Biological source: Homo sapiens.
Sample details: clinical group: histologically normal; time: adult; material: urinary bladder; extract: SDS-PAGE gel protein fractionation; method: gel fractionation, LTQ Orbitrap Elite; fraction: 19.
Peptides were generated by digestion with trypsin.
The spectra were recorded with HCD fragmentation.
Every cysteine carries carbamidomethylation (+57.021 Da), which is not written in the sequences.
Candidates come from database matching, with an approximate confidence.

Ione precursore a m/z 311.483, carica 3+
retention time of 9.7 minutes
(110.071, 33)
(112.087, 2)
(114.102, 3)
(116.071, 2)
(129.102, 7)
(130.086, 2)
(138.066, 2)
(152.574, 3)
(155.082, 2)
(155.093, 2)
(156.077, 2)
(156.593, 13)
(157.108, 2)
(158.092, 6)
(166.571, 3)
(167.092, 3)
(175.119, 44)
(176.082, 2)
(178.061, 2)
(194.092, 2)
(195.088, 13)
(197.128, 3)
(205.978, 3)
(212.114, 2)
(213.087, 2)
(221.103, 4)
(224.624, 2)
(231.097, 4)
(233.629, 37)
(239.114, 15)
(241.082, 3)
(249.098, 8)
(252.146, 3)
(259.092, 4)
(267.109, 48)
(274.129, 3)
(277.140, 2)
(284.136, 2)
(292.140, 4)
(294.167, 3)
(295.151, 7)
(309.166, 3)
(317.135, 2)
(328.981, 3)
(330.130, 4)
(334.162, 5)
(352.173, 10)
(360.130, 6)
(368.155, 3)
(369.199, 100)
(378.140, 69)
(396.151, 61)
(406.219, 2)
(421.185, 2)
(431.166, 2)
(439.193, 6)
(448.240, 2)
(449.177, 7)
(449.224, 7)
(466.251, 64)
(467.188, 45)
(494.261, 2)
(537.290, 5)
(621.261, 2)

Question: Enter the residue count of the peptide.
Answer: Length: 8 residues.

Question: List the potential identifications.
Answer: HEEAPGHR
Match probability: 99%

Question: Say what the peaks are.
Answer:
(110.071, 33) [imm H]
(112.087, 2) [imm R-NH3]
(114.102, 3) [?]
(116.071, 2) [?]
(129.102, 7) [?]
(130.086, 2) [?]
(138.066, 2) [?]
(152.574, 3) [?]
(155.082, 2) [internal PG]
(155.093, 2) [?]
(156.077, 2) [?]
(156.593, 13) [y2 2+]
(157.108, 2) [y1-H2O]
(158.092, 6) [y1-NH3]
(166.571, 3) [?]
(167.092, 3) [internal GH-CO]
(175.119, 44) [y1]
(176.082, 2) [?]
(178.061, 2) [?]
(194.092, 2) [?]
(195.088, 13) [internal GH]
(197.128, 3) [?]
(205.978, 3) [?]
(212.114, 2) [?]
(213.087, 2) [?]
(221.103, 4) [?]
(224.624, 2) [?]
(231.097, 4) [internal EE-CO]
(233.629, 37) [y4 2+]
(239.114, 15) [a2]
(241.082, 3) [internal EE-H2O]
(249.098, 8) [b2-H2O]
(252.146, 3) [?]
(259.092, 4) [internal EE]
(267.109, 48) [b2]
(274.129, 3) [?]
(277.140, 2) [?]
(284.136, 2) [?]
(292.140, 4) [internal PGH]
(294.167, 3) [y2-H2O]
(295.151, 7) [y2-NH3]
(309.166, 3) [?]
(317.135, 2) [?]
(328.981, 3) [?]
(330.130, 4) [internal EEA]
(334.162, 5) [?]
(352.173, 10) [y3-NH3]
(360.130, 6) [?]
(368.155, 3) [a3]
(369.199, 100) [y3]
(378.140, 69) [b3-H2O]
(396.151, 61) [b3]
(406.219, 2) [?]
(421.185, 2) [?]
(431.166, 2) [?]
(439.193, 6) [a4]
(448.240, 2) [y4-H2O]
(449.177, 7) [b4-H2O]
(449.224, 7) [y4-NH3]
(466.251, 64) [y4]
(467.188, 45) [b4]
(494.261, 2) [?]
(537.290, 5) [y5]
(621.261, 2) [b6]

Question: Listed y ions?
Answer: y1, y2, y3, y4 and y5.

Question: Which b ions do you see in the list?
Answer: b2, b3, b4 and b6.

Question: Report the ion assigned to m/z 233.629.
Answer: m/z 233.629 is identified as y4 2+, representing the last 4 residues (PGHR), charge 2+.

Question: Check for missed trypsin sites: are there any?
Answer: It has none.